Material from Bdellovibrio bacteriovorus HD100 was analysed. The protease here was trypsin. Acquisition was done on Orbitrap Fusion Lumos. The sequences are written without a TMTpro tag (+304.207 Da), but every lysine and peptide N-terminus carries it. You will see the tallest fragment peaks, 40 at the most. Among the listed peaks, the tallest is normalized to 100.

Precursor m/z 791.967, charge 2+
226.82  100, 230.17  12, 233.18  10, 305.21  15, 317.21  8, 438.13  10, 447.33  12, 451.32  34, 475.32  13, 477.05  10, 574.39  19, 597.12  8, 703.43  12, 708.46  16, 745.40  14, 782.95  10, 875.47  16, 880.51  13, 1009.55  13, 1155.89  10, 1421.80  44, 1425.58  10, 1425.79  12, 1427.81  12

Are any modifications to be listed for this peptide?
Nope.

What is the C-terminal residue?
Lysine [K].

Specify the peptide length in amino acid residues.
It has 10 residues.

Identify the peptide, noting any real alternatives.
1. GIVEGDGTVK 0.99

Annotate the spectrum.
intact tag = 305.21, a2 = 447.33, y1 = 451.32, b2 = 475.32, b3 = 574.39, b4 = 703.43, y4 = 708.46, p-H2O 2+ = 782.95, b6 = 875.47, y6 = 880.51, y7 = 1009.55